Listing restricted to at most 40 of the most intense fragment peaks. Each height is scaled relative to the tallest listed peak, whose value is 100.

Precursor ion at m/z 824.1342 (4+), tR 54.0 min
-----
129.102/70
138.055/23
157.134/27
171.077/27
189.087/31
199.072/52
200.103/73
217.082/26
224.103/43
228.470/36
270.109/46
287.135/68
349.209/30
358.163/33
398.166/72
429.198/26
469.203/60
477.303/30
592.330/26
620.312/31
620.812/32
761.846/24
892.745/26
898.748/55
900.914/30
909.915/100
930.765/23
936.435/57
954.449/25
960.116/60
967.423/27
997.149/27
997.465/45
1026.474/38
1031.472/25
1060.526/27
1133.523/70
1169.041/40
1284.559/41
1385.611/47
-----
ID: ESAQAIEDLAGFKDPAAGHTEESMTDDKTTK (99%)
Chemical formula: C137H217N37O55S
Monoisotopic mass: 3292.5041 Da
Precursor mass error: +1.1 ppm
Matched intensity: 76%
From protein: Proliferation marker protein Ki-67 (MKI67, P46013)
Residues: 2792-2822
Protein's organism: Homo sapiens
Measured neutral mass: 3292.508 Da
Fragment ions: y1-H2O (129.102), a2 (189.087), b2-H2O (199.072), int(AQ) (200.103), b2 (217.082), b3-H2O (270.109), int(SAQ) (287.135), y3 (349.209), int(IED) (358.163), b4-H2O (398.166), int(AIED) (429.198), b5-H2O (469.203), y4 (477.303), y5 (592.330), y13^2 (761.846), y25^3 (898.748), y17-H2O^2 (900.914), y17^2 (909.915), y26^3 (936.435), y27^3 (960.116), y18^2 (967.423), y9 (1026.474), y19^2 (1031.472), y21^2 (1133.523), y22^2 (1169.041), y11 (1284.559), y12 (1385.611)

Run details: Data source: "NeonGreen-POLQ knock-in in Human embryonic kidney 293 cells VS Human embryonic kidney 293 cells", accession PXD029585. Sampled organism(s): Homo sapiens. Experimental condition: strain: HEK-293T; material: nuclear extract; extract: mNeonGreen-Trap immunoprecipitation. The protein sample was treated with trypsin for digestion. For these measurements the instrument was Orbitrap Exploris 480 and fragmentation was done by HCD.